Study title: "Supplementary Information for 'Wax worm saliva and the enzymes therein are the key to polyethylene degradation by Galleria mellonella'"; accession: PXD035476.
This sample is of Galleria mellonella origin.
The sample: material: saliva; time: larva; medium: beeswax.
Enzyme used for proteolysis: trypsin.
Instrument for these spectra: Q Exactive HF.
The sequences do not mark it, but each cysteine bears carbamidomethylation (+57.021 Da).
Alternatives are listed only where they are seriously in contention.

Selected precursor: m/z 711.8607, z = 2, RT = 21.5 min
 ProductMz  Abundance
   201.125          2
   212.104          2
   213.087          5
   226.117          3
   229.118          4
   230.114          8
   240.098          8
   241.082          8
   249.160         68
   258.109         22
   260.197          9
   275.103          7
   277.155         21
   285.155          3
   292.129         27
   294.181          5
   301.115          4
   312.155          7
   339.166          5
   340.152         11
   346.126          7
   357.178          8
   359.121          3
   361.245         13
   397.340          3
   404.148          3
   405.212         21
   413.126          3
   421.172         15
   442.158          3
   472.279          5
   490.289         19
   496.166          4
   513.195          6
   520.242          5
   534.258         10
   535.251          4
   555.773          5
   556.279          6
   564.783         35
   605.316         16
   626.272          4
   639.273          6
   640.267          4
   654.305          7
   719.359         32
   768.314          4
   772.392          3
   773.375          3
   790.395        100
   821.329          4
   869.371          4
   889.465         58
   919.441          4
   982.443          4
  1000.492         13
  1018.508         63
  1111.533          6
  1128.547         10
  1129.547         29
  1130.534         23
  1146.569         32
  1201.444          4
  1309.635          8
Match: IYQEVANDETLK [99%]
Modifications: none
Elemental formula: C62H99N15O23
Calculated mass: 1421.7038 Da
Mass error: +2.1 ppm
Intensity explained: 81%
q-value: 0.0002
Residues the ladder does not order: L11-K12
Matched peaks: 201.13 int(EV-CO); 229.12 int(EV); 230.11 int(QE-CO); 240.10 int(QE-H2O); 249.16 a2; 258.11 int(QE); 260.20 y2; 277.16 b2; 285.16 int(VAN); 292.13 int(YQ); 301.12 int(AND); 339.17 int(QEV-H2O); 346.13 int(DET); 357.18 int(QEV); 359.12 int(NDE); 361.25 y3; 405.21 b3; 421.17 int(YQE); 472.28 y4-H2O; 490.29 y4; 520.24 int(YQEV); 534.26 b4; 564.78 y10-H2O²⁺; 605.32 y5; 719.36 y6; 772.39 y7-H2O; 773.38 y7-NH3; 790.40 y7; 889.47 y8; 1000.49 y9-H2O; 1018.51 y9; 1128.55 y10-H2O; 1129.55 y10-NH3; 1146.57 y10; 1309.64 y11